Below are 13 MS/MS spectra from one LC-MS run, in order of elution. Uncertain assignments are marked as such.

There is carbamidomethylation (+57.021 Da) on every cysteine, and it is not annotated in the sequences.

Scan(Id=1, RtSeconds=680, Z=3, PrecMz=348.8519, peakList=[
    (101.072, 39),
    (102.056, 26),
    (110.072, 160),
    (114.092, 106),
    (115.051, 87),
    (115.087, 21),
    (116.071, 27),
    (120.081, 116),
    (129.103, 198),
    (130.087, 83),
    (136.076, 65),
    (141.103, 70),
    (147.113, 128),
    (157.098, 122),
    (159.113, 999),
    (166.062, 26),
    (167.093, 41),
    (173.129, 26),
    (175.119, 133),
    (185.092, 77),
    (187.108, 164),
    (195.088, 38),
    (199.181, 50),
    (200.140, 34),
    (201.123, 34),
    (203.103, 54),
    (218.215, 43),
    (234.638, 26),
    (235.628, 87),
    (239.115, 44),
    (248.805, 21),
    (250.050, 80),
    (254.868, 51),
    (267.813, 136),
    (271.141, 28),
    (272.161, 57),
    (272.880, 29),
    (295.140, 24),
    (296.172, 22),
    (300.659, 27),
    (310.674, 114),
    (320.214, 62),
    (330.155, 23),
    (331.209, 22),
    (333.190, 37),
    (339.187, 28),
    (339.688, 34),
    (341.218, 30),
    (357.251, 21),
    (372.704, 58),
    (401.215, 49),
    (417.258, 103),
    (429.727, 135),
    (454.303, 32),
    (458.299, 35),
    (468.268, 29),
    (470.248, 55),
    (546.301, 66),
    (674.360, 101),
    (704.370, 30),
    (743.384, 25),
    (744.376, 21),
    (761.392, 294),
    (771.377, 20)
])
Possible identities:
- SVPSQEK[GG]R	fairly confident
PTMs: a diglycine remnant of ubiquitin on K7
Formula: C42H73N15O16
Mass error: -2.0 ppm
Identified fragments: 175.12 = y1+; 417.26 = y2+; 546.30 = y3+; 674.36 = y4+; 761.39 = y5+; 429.73 = y6++; 187.11 = b2+; 743.38 = y5-H2O+; 159.11 = a2+; 157.10 = int. PS-CO; 185.09 = int. PS; 101.07 = imm Q; 102.06 = imm E

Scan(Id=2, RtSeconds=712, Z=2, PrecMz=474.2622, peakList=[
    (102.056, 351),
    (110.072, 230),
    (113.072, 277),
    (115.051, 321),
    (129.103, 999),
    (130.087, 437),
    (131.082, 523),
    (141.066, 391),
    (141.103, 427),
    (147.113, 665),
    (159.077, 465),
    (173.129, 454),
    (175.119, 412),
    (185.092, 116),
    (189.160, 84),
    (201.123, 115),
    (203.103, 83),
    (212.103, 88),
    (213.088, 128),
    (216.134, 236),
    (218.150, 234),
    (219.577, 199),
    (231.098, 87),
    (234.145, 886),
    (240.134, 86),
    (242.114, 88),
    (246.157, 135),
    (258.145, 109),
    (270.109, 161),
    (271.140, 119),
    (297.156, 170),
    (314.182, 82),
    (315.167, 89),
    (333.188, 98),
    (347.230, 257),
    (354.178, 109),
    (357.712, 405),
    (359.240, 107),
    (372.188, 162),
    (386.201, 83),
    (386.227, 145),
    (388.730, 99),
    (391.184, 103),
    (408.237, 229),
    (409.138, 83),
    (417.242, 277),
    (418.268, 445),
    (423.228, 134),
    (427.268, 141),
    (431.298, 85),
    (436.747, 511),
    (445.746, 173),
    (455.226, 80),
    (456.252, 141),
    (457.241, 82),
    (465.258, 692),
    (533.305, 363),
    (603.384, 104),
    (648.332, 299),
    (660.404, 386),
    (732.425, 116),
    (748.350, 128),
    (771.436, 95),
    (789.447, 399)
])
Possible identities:
- GTEK[GG]ALSK	confident
PTMs: a diglycine remnant of ubiquitin on K4
Formula: C39H70N12O15
Mass error: +1.6 ppm
Identified fragments: 147.11 = y1+; 234.15 = y2+; 347.23 = y3+; 418.27 = y4+; 660.40 = y5+; 789.45 = y6+; 159.08 = b2+; 129.10 = y1-H2O+; 130.09 = y1-NH3+; 216.13 = y2-H2O+; 201.12 = y4-NH3++; 771.44 = y6-H2O+; 386.23 = y6-H2O++; 436.75 = y7-H2O++; 141.07 = b2-H2O+; 270.11 = b3-H2O+; 131.08 = a2+; 465.26 = prec-H2O++; 203.10 = int. TE-CO; 213.09 = int. TE-H2O; 231.10 = int. TE; 314.18 = int. K[GG]A; 354.18 = int. EK[GG]-H2O; 372.19 = int. EK[GG]; 427.27 = int. K[GG]AL; 102.06 = imm E

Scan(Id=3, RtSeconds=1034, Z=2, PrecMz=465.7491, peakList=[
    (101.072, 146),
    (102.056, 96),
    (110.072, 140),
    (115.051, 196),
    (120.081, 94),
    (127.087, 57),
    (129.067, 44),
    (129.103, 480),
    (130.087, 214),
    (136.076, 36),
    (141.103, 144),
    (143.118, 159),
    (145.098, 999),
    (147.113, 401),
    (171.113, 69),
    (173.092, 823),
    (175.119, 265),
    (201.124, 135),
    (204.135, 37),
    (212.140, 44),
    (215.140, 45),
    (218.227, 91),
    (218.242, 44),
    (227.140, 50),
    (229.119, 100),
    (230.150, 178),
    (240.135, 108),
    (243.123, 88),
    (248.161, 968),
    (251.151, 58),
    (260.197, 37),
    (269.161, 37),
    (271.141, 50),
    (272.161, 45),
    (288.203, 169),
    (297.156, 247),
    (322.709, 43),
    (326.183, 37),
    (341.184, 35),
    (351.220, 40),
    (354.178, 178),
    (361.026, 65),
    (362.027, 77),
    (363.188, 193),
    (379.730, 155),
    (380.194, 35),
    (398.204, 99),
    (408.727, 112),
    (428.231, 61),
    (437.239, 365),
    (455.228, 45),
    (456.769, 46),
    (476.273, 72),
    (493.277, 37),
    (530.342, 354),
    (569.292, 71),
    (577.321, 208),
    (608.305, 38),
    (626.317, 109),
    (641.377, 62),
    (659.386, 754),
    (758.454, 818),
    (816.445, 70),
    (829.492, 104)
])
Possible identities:
- [Gln->pyro-Glu]-QK[GG]TIDTK	fairly confident
PTMs: cyclisation to pyroglutamate on the N-terminus and a diglycine remnant of ubiquitin on K2
Formula: C39H67N11O15
Mass error: +2.0 ppm
Identified fragments: 147.11 = y1+; 248.16 = y2+; 363.19 = y3+; 476.27 = y4+; 577.32 = y5+; 354.18 = b2+; 455.23 = b3+; 129.10 = y1-H2O+; 130.09 = y1-NH3+; 230.15 = y2-H2O+; 326.18 = a2+; 101.07 = imm Q

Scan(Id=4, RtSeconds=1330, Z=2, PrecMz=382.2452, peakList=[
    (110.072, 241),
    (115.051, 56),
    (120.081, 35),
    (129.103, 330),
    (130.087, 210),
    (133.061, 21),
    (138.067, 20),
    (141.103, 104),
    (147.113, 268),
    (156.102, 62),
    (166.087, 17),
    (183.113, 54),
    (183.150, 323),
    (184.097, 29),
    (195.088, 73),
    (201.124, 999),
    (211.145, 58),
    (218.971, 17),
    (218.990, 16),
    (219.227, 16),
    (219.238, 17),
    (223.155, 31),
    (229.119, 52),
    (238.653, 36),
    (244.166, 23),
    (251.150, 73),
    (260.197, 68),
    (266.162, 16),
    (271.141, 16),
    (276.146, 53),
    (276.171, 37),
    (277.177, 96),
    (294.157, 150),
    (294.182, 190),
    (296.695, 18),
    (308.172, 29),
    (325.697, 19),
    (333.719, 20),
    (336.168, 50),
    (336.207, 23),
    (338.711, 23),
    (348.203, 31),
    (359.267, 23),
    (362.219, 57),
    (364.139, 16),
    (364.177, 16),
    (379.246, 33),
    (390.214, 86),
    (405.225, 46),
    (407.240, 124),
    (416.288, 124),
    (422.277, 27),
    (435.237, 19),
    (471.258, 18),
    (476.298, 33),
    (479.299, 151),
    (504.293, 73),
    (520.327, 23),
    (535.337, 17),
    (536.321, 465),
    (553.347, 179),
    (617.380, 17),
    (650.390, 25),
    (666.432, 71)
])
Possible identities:
- PLHGVLK	fairly confident
PTMs: none
Formula: C36H62N10O8
Mass error: +0.8 ppm
Identified fragments: 147.11 = y1+; 260.20 = y2+; 359.27 = y3+; 416.29 = y4+; 553.35 = y5+; 277.18 = y5++; 666.43 = y6+; 333.72 = y6++; 211.15 = b2+; 348.20 = b3+; 405.23 = b4+; 504.29 = b5+; 617.38 = b6+; 129.10 = y1-H2O+; 130.09 = y1-NH3+; 536.32 = y5-NH3+; 183.15 = a2+; 476.30 = a5+; 195.09 = int. HG; 223.16 = int. LH-CO; 251.15 = int. LH; 294.16 = int. HGV; 308.17 = int. LHG; 407.24 = int. LHGV; 110.07 = imm H

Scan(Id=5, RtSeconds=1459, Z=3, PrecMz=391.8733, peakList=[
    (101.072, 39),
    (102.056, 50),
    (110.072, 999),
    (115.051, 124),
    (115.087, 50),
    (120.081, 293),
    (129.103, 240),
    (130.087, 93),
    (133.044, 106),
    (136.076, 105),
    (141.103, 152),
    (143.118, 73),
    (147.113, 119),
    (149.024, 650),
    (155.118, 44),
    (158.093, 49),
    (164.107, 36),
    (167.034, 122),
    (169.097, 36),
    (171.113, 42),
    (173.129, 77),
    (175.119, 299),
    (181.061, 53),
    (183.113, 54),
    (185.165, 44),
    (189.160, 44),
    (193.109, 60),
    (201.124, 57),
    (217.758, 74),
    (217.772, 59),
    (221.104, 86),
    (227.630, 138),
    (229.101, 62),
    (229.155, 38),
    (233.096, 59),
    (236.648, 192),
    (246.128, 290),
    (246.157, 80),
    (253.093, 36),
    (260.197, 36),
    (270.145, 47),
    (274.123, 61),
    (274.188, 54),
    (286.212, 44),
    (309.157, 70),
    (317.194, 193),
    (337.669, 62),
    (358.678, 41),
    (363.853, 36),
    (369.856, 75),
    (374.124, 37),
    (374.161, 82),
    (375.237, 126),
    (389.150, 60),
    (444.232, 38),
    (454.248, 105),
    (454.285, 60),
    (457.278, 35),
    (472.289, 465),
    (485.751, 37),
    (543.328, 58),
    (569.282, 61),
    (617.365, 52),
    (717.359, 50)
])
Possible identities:
- CLDK[GG]APTVR	confident
PTMs: a diglycine remnant of ubiquitin on K4
Formula: C48H84N16O16S
Mass error: +0.7 ppm
Identified fragments: 175.12 = y1+; 274.19 = y2+; 375.24 = y3+; 472.29 = y4+; 236.65 = y4++; 543.33 = y5+; 274.12 = b2+; 389.15 = b3+; 158.09 = y1-NH3+; 133.04 = a1+; 246.13 = a2+; 270.15 = int. APT

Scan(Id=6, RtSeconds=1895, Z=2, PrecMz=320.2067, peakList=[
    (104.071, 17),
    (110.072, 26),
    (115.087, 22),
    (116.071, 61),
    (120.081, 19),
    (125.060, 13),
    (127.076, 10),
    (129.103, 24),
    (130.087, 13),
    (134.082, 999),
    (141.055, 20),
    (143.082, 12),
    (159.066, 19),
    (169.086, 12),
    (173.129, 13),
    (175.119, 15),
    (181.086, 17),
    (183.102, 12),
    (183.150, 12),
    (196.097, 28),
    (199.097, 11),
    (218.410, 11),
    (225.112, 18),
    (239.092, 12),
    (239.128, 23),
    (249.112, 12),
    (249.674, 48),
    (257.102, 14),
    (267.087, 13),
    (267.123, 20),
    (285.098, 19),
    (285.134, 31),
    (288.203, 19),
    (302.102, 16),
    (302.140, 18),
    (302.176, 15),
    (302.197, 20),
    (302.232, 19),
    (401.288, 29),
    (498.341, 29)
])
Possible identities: unidentified

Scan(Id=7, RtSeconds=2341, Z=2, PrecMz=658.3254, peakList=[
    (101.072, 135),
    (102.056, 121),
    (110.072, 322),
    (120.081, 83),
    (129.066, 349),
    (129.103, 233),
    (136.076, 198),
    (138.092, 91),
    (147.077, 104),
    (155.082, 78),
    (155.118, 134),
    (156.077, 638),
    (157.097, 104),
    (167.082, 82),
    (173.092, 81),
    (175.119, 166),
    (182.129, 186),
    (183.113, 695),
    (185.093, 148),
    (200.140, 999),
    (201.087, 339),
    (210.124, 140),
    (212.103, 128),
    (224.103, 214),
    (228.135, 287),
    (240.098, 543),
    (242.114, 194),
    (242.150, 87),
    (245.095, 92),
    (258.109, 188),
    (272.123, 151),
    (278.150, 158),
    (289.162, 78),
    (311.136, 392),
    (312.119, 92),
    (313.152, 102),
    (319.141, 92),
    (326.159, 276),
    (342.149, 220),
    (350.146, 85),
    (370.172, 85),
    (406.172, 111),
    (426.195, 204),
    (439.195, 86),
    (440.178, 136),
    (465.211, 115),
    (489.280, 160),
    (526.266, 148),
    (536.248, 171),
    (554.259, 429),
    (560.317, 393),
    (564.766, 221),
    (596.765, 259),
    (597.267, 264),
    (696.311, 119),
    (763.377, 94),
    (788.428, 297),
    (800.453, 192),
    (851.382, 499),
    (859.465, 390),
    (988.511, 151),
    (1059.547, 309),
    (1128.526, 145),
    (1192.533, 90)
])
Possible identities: unassigned

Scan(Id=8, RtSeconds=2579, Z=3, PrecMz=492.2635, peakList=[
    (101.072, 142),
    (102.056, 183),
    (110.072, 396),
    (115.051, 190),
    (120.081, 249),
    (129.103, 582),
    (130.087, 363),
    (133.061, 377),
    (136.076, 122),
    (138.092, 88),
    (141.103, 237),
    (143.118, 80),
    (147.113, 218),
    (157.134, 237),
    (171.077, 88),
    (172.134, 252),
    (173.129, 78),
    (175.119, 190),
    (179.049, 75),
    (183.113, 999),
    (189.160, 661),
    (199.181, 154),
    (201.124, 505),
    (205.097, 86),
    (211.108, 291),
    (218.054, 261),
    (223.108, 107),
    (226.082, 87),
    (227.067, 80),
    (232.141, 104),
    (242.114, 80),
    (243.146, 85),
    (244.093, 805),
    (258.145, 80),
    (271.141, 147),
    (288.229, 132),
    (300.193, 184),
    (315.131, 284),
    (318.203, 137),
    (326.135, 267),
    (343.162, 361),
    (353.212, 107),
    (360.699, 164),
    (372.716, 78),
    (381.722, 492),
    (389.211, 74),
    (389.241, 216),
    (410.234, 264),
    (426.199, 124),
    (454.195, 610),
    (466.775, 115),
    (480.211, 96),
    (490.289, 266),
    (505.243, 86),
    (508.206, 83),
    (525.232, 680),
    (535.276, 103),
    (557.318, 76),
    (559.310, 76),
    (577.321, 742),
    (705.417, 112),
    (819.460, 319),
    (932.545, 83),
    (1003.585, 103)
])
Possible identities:
- ENVEAIERMKQK	fairly confident
PTMs: none
Formula: C61H107N19O21S
Mass error: +5.2 ppm
Identified fragments: 147.11 = y1+; 138.09 = y2++; 819.46 = y6+; 410.23 = y6++; 932.55 = y7+; 466.78 = y7++; 1003.59 = y8+; 244.09 = b2+; 343.16 = b3+; 129.10 = y1-H2O+; 130.09 = y1-NH3+; 258.15 = y2-NH3+; 226.08 = b2-H2O+; 227.07 = b2-NH3+; 326.14 = b3-NH3+; 454.20 = b4-H2O+; 525.23 = b5-H2O+; 102.06 = a1+; 101.07 = imm Q

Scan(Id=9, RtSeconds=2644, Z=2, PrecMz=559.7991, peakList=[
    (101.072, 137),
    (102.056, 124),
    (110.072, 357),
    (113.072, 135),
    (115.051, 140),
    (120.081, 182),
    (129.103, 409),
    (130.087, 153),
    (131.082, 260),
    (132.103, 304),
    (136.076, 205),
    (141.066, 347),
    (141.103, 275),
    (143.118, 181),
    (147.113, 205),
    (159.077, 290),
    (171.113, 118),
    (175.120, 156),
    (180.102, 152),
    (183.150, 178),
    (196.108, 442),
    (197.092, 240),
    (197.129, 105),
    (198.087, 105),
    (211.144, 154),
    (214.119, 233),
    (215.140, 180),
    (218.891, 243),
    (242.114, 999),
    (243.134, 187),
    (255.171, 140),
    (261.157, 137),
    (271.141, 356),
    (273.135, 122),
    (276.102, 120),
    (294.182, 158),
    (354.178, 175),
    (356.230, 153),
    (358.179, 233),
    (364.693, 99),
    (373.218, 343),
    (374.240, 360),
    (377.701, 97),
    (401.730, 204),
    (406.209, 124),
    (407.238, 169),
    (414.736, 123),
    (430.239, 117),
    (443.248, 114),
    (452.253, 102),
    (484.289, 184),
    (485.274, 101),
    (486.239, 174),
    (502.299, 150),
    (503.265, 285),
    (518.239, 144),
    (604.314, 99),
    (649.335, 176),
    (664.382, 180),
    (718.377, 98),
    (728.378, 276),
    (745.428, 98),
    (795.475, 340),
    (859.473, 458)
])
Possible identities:
- GTTPLM[Oxidation]QK[GG]I	fairly confident
PTMs: oxidation on M6 and a diglycine remnant of ubiquitin on K8
Formula: C47H83N13O16S
Mass error: +3.1 ppm
Identified fragments: 132.10 = y1+; 374.24 = y2+; 502.30 = y3+; 649.34 = y4+; 859.47 = y6+; 430.24 = y6++; 159.08 = b2+; 356.23 = y2-H2O+; 484.29 = y3-H2O+; 485.27 = y3-NH3+; 795.48 = y6-CH4SO+; 141.07 = b2-H2O+; 242.11 = b3-H2O+; 452.25 = b5-H2O+; 131.08 = a2+; 358.18 = int. PLM[Oxidation]; 486.24 = int. PLM[Oxidation]Q; 518.24 = int. M[Oxidation]QK[GG]; 728.38 = int. PLM[Oxidation]QK[GG]; 101.07 = imm Q

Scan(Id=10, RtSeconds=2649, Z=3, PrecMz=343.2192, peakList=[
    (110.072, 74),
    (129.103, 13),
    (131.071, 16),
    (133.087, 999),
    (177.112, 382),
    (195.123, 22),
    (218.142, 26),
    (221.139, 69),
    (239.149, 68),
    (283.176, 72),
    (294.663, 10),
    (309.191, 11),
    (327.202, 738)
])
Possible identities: no reliable match

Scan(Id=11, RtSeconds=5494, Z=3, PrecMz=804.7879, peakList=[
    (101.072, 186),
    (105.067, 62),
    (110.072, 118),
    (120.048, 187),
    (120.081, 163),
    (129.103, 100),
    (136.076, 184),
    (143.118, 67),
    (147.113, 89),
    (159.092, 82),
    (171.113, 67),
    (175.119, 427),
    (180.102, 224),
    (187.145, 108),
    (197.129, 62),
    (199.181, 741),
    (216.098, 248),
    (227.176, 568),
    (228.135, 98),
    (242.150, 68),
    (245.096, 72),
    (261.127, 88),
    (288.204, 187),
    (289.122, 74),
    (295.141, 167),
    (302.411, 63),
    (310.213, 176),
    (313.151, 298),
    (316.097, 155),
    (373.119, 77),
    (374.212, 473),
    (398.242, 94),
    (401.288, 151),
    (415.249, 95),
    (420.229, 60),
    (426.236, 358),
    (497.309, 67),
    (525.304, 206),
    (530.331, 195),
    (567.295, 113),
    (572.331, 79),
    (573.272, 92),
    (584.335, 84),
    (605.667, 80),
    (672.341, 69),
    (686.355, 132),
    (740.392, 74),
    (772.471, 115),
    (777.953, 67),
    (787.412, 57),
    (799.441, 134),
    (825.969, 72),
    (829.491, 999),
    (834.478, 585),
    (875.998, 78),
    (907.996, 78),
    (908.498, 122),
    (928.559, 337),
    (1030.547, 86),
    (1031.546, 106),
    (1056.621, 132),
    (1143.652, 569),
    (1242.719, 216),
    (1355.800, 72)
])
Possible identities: no confident match

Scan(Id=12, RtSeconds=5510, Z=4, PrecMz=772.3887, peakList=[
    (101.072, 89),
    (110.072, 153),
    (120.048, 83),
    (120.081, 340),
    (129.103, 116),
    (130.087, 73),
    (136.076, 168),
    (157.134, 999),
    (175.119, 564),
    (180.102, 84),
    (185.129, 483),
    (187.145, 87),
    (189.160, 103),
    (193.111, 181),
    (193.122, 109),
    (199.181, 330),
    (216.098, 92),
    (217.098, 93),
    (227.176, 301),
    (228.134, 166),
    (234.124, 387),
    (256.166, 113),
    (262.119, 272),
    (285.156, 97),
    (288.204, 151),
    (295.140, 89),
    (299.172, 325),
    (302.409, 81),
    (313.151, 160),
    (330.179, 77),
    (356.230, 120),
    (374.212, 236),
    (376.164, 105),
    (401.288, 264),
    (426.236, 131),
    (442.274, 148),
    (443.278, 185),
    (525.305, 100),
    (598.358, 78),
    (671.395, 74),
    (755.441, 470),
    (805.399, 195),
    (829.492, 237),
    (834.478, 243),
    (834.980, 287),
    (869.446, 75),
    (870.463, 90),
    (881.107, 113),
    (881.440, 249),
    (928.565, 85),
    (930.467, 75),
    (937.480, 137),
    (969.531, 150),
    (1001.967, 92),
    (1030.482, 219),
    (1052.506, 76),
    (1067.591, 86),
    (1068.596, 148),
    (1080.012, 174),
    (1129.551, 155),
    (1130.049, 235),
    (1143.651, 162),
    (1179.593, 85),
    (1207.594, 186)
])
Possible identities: none found

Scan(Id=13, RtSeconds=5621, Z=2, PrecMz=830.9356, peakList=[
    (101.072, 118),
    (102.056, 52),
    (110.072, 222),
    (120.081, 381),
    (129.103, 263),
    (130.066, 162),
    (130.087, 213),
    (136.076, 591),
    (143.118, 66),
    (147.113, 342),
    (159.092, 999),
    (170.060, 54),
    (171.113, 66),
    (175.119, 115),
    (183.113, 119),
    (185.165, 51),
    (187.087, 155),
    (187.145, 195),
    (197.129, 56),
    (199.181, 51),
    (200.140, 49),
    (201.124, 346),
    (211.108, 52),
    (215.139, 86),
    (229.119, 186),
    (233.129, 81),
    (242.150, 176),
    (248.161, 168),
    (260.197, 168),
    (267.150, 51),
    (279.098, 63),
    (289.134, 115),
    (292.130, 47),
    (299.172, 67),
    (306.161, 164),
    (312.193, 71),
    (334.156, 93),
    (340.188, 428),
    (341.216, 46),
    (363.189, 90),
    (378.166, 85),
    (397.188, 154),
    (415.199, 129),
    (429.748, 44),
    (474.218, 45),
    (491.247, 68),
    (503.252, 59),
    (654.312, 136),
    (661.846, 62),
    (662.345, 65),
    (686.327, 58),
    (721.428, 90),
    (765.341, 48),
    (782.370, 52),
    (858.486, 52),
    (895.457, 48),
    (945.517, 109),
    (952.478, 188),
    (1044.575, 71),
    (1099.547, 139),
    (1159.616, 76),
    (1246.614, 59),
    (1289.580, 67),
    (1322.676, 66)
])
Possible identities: no reliable match
A peptide near this m/z would explain some peaks: EVWFFGLQYQDTK, charge 2, m/z 830.90; its peaks: 147.11 = y1+; 229.12 = b2+; 248.16 = y2+; 363.19 = y3+; 415.20 = b3+; 491.25 = y4+; 654.31 = y5+; 782.37 = y6+; 895.46 = y7+; 952.48 = y8+; 1099.55 = y9+; 1246.61 = y10+

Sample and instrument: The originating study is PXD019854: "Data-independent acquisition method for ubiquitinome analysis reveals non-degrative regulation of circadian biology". Organism: Homo sapiens. Sample details: strain: U2OS; material: cells; treatment: MG132 (proteasome inhibitor); dose: 10 µM; time: 4 h; medium: DMEM with 10% fetal bovine serum; extract: diGly (K-ε-GG) antibody enrichment; fraction: pool P2. Proteins were cut into peptides with trypsin. Note that the data were acquired on Q Exactive with HCD fragmentation.